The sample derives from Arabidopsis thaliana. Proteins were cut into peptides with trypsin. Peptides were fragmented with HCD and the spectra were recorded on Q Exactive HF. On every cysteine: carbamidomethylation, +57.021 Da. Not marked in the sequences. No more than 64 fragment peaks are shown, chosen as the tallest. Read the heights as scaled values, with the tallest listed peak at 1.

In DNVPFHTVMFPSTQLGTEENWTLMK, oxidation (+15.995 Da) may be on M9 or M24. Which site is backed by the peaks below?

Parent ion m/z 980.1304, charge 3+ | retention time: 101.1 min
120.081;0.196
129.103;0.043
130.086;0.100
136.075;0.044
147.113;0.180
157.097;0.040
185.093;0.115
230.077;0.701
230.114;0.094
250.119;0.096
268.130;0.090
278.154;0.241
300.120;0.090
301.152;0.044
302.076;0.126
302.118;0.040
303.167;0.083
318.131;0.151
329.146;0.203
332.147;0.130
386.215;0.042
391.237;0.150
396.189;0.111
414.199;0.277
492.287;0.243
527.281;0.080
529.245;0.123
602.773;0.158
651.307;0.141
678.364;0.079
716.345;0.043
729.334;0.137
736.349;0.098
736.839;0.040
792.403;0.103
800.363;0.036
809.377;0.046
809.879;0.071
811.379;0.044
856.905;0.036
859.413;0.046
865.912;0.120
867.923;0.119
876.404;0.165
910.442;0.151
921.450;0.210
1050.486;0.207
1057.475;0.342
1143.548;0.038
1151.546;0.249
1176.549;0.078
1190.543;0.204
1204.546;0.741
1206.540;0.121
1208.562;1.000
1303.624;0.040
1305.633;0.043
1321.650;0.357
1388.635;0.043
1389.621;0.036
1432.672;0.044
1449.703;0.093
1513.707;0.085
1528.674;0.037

site: M9 | peptide: DNVPFHTVM(ox)FPSTQLGTEENWTLMK. b10 at 1204.546, y10 at 1208.562 and y11 at 1321.650 can be matched with the modification on M9, but not with it on M24.

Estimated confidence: 0.99
Annotated peaks: 120.081 (immonium F) | 129.103 (y1-H2O) | 130.086 (y1-NH3) | 147.113 (y1) | 157.097 (internal-PS-CO) | 185.093 (internal-PS) | 230.077 (b2) | 230.114 (internal-TQ) | 278.154 (y2) | 301.152 (a3) | 329.146 (b3) | 391.237 (y3) | 414.199 (internal-PSTQ) | 492.287 (y4) | 527.281 (internal-PSTQL) | 529.245 (b9++) | 602.773 (b10++) | 651.307 (b11++) | 678.364 (y5) | 716.345 (y12-H2O++) | 729.334 (internal-PFHTVM(ox)) | 736.349 (b13-H2O++) | 736.839 (b13-NH3++) | 792.403 (y6) | 800.363 (b14-H2O++) | 809.377 (b14++) | 809.879 (b14++ iso1) | 811.379 (b7) | 856.905 (b15-H2O++) | 859.413 (y15-NH3++) | 865.912 (b15++) | 867.923 (y15++) | 910.442 (b8) | 921.450 (y7) | 1050.486 (y8) | 1057.475 (b9) | 1151.546 (y9) | 1176.549 (a10) | 1190.543 (y10-H2O) | 1204.546 (b10) | 1208.562 (y10) | 1303.624 (y11-H2O) | 1305.633 (y22++) | 1321.650 (y11) | 1388.635 (b12) | 1432.672 (y12-NH3) | 1449.703 (y12)